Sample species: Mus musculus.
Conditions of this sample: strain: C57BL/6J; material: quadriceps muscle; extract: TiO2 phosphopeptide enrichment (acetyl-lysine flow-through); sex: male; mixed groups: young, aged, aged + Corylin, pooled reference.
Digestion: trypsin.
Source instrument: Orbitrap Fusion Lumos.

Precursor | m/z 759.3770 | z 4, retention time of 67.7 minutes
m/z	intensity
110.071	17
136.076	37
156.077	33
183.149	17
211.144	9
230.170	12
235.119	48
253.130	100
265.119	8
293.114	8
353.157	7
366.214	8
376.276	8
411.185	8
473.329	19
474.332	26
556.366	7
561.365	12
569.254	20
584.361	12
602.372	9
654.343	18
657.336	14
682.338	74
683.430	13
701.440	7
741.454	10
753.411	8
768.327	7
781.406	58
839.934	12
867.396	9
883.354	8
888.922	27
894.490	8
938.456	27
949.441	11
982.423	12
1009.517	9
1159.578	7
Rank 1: (tmt)-T(ph)TGIVLDSGDGVTHNVPIYEGYALPH
Confidence in the match: likely
Could also be: (tmt)-TT(ph)GIVLDSGDGVTHNVPIYEGYALPH (long shot)
Observed mass: 3033.479 Da
Matched peaks under the best match: {"immonium H": 110.07, "immonium Y": 136.08, "y1": 156.08, "int(PI-CO)": 183.15, "int(PI)": 211.14, "intact tag": 230.17, "y2-H2O": 235.12, "y2": 253.13, "int(YE-CO)": 265.12, "int(YE)": 293.11, "int(THN)": 353.16, "y3": 366.21, "b1": 411.19, "b3": 569.25, "b4-H3PO4": 584.36, "a4": 654.34, "y6": 657.34, "b4": 682.34, "b5-H3PO4": 683.43, "a5": 753.41, "b5": 781.41, "b15-H3PO4 2+": 839.93, "b15 2+": 888.92, "b6": 894.49, "b16 2+": 938.46, "y8": 949.44, "b7": 1009.52, "y10": 1159.58}